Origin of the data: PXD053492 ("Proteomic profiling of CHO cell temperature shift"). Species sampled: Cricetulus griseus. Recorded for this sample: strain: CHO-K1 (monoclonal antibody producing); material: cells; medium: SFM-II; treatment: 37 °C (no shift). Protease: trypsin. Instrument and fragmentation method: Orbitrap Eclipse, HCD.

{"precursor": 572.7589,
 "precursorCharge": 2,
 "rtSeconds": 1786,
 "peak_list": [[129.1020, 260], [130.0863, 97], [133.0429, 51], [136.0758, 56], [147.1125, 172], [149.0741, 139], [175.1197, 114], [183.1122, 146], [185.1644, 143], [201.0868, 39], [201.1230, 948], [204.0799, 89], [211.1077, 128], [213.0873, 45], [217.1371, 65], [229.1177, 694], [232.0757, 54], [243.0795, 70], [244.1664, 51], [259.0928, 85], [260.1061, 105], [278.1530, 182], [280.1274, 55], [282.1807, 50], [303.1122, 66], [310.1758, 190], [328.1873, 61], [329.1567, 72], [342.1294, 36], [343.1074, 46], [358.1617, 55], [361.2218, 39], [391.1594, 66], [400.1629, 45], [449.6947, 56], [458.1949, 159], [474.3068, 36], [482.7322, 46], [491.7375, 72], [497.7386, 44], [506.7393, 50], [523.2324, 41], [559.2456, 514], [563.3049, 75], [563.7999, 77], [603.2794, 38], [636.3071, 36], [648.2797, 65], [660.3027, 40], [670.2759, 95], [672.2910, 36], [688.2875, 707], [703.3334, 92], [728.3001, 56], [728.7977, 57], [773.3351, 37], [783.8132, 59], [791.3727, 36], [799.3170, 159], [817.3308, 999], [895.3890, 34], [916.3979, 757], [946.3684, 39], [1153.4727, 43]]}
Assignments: 175.12: y1 +R | 329.16: y3 +N[Ammonia-loss]G | 458.19: y4 +E | 559.25: y5 +T | 280.13: y5^2+ | 688.29: y6 +E | 817.33: y7 +E | 916.40: y8 +V | 229.12: b2 +EV | 328.19: b3 +V | 670.28: y6-H2O | 799.32: y7-H2O | 400.16: y7-H2O^2+ | 449.69: y8-H2O^2+ | 211.11: b2-H2O | 310.18: b3-H2O | 201.12: a2 | 259.09: int EE | 358.16: int VEE
Best match: EVVEETEN[Ammonia-loss]GR
Confidence: 70%
Neutral mass: 1143.503 Da